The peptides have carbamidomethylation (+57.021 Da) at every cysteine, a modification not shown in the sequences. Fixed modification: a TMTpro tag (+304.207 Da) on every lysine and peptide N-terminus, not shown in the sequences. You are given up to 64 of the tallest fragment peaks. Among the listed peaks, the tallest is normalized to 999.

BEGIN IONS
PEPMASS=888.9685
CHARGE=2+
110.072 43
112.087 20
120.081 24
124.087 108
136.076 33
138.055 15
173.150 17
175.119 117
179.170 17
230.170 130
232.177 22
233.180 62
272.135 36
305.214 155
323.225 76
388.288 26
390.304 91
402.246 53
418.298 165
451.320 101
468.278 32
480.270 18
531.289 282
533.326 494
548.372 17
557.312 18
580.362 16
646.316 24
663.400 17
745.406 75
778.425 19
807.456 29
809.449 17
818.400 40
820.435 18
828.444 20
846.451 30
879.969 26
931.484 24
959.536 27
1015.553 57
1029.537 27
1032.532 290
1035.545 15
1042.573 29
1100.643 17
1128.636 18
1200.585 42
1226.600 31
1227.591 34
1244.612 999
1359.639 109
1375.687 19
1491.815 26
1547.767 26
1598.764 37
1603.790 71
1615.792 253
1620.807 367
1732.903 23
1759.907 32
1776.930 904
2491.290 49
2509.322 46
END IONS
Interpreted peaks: y1 +R (175.12), y3 +IN (402.25), y4 +E (531.29), y5 +D (646.32), y7 +TA (818.40), y8 +L (931.48), y9 +T (1032.53), y11 +PD (1244.61), y12 +D (1359.64), b1 +I (418.30), b2 +D (533.33), b4 +PD (745.41), b5 +T (846.45), b6 +L (959.54), b10 (1375.69), y2-NH3 (272.14), y11-H2O (1226.60), y11-NH3 (1227.59), b5-H2O (828.44), b7-H2O (1042.57), a1 (390.30), parent-H2O 2+ (879.97), parent (1776.93), immonium R-NH3 (112.09), intact tag (305.21)
First choice: IDPDTLTADEINR (confidence 99%)
PTMs: only the fixed ones | Monoisotopic mass: 1775.9226 Da | Precursor error: -0.1 ppm | Bonds covered: 9 of 12 | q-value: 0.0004 | From protein: formate--tetrahydrofolate ligase (MTHFD1L, A0A9F2KVD4) | Location: 550-562

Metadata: This one is from Python bivittatus. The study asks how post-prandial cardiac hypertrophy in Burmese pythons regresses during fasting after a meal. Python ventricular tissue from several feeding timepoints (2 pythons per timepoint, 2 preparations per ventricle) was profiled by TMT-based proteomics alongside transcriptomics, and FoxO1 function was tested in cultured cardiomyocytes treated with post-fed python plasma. Sample conditions: material: heart ventricle tissue; mixed: pooled feeding timepoints (TMT multiplex). Cleaved with trypsin. Measurements were performed with Q Exactive HF-X as the instrument. Fragment m/z values are singly charged equivalents where a charge could be assigned, and as recorded otherwise.